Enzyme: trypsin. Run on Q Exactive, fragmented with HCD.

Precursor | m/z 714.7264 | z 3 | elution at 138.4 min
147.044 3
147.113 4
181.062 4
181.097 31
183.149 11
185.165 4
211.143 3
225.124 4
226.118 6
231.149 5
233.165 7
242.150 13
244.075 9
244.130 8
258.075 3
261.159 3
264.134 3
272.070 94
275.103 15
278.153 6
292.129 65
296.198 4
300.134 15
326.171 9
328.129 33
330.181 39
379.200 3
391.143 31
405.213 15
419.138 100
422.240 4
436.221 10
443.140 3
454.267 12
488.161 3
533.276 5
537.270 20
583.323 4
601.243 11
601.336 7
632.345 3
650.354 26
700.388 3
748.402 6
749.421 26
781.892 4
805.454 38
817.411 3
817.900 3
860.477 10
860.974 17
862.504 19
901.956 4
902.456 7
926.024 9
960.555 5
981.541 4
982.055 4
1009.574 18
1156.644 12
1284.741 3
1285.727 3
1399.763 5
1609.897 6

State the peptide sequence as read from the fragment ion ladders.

The precursor at m/z 714.7264 with charge 3+ has a neutral mass of 2141.157 Da.

y ions read from the C-terminal end; the starting point is water plus a proton (19.018):
y1 147.113: +128.095 = K
y2 278.153: +131.040 = M
y3 379.200: +101.047 = T
y4 436.221: +57.021 = G
y5 537.270: +101.049 = T
y6 650.354: +113.084 = L/I
y7 749.421: +99.067 = V
y8 862.504: +113.083 = L/I
y9 1009.574: +147.070 = F
y10 1156.644: +147.070 = F
y11 1284.741: +128.097 = K
y12 1399.763: +115.022 = D
y14 1609.897: +210.134 = a gap that fits L/I + P (order open)
The last y ion falls 532.27 short of MH+, which corresponds to a gap of unknown composition

b ladder (N-terminus first), start = proton (1.007):
b2 292.129: +291.122 = a gap that fits Q + Y (order open)
b3 405.213: +113.084 = L/I
b4 533.276: +128.063 = Q

From these steps alone: <291.122>LQ<210.134>DKFFLVLTGTMK. Each L may be isoleucine.

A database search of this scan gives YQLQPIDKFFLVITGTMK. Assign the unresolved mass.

- YQ: calculated 291.122, observed 291.122
- PI: calculated 210.137, observed 210.134
The peptide's calculated mass is 2141.159 Da.

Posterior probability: 99%
Peak identities:
y1	147.113
y3-H2O²⁺	181.097
internal PI-CO	183.149
internal PI	211.143
internal QP	226.118
internal FL-CO	233.165
internal QL	242.150
internal DK	244.130
internal FL	261.159
a2	264.134
b2-NH3	275.103
y2	278.153
b2	292.129
internal PID	326.171
y3	379.200
b3	405.213
y4	436.221
internal PIDK	454.267
b4	533.276
y5	537.270
internal PIDKF	601.336
y6-H2O	632.345
y6	650.354
y12²⁺	700.388
internal PIDKFF	748.402
y7	749.421
y14²⁺	805.454
y15-H2O²⁺	860.477
y15-NH3²⁺	860.974
y8	862.504
y16²⁺	926.024
y17-NH3²⁺	981.541
y9	1009.574
y10	1156.644
y11	1284.741
y12	1399.763
y14	1609.897